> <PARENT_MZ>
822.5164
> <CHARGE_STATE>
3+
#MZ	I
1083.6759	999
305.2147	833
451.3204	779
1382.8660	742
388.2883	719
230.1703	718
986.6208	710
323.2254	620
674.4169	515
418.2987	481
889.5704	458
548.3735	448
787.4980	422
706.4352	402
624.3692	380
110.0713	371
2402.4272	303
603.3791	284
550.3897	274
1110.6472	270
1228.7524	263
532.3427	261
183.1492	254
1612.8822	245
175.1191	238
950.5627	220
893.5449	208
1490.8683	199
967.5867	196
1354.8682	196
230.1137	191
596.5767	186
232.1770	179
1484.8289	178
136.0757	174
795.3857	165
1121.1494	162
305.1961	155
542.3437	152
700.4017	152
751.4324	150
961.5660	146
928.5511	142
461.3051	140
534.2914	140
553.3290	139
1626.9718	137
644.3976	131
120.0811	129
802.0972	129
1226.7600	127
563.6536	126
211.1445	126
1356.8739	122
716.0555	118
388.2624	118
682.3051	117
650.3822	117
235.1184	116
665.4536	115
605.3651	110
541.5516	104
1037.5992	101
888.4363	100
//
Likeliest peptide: (+304.21)-INAAIYK(+304.21)PPPLEVK(+304.21) (prob. 0.99)
PTMs: a TMTpro tag on the N-terminus, a TMTpro tag on K7 and a TMTpro tag on K14
Molecular formula: C98[13C]21H196N20[15N]6O28
Theoretical neutral mass: 2464.5239 Da
Error: +1.4 ppm
Backbone bonds with an ion: 11 of 13
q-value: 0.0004
Protein's organism: Mus musculus
Observed mass: 2464.527 Da
Stretches of unproven order: P10-E12
Annotated peaks: y1 451.3204, y2 550.3897, y5 889.5704, y6 986.6208, y7 1083.6759, y7²⁺ 542.3437, b1 418.2987, b2 532.3427, b3 603.3791, b4 674.4169, b5 787.4980, b6 950.5627, b7 1382.8660, a7 1354.8682, int(PPPLE) 534.2914, Imm-Y 136.0757, cleaved tag 305.2147

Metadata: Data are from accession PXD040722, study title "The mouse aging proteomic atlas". In terms of species, the sample is from Mus musculus. Experimental condition: strain: C57BL/6J; genotype: wild type; mixed in run: ages 6, 15, 24 and 30 months. Protein cleavage by trypsin. Run on Orbitrap Fusion Lumos.